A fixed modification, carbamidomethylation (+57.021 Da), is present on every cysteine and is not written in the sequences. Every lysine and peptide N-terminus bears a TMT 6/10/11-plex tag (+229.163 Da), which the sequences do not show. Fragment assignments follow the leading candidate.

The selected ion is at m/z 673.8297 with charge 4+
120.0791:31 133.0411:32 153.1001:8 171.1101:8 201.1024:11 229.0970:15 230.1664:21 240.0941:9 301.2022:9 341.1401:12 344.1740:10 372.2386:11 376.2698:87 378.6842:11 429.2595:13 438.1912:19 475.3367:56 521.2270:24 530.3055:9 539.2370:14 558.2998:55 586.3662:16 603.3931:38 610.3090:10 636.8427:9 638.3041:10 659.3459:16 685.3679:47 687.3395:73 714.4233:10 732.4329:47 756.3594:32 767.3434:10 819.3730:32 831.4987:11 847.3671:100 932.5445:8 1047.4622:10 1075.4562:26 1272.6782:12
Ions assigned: 376.2698 = y1 +K | 475.3367 = y2 +V | 603.3931 = y3 +Q | 732.4329 = y4 +E | 831.4987 = y5 +V | 932.5445 = y6 +T | 1272.6782 = y10 | 636.8427 = y10++ | 685.3679 = y11++ +P | 301.2022 = b1 +A | 372.2386 = b2 +A | 429.2595 = b3 +G | 558.2998 = b4 +E | 687.3395 = b5 +E | 847.3671 = b6 +C | 1075.4562 = b8 +PM | 586.3662 = y3-NH3 | 714.4233 = y4-H2O | 530.3055 = a4 | 659.3459 = a5 | 819.3730 = a6 | 1047.4622 = a8 | 201.1024 = PM-CO internal | 229.0970 = PM internal | 341.1401 = PGGE internal | 438.1912 = PPGGE internal | 539.2370 = PPGGET internal | 120.0791 = imm F | 133.0411 = imm C(cam) | 230.1664 = whole tag
Top hit: AAGEECPMFTPPGGETVEQVK (confidence 99%)
Theoretical neutral mass: 2691.3290 Da | Precursor error: -14.6 ppm | Bond coverage: 15 of 20 | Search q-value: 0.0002 | Species: Mus musculus | Measured neutral mass: 2691.290 Da | Residues the ladder does not order: P7-M8, F9-T10, P12-E15

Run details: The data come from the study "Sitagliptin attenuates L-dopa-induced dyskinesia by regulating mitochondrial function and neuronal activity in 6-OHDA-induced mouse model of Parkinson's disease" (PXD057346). The sample derives from Mus musculus. The study tests whether sitagliptin, an antidiabetic drug, reduces L-dopa-induced dyskinesia in a mouse model of Parkinson's disease made by unilateral 6-OHDA lesion. Lesioned mice received L-dopa with vehicle or with sitagliptin for 11 days, and striatal proteomes were compared by TMT 11-plex labelling with high-pH fractionation. Conditions of this sample: run type: fraction series; material: striatum; mixed conditions: vehicle + L-dopa and sitagliptin + L-dopa; fraction: fraction 07. Enzymatic digestion was performed using trypsin. Acquisition details: instrument Orbitrap Exploris 240, fragmentation HCD.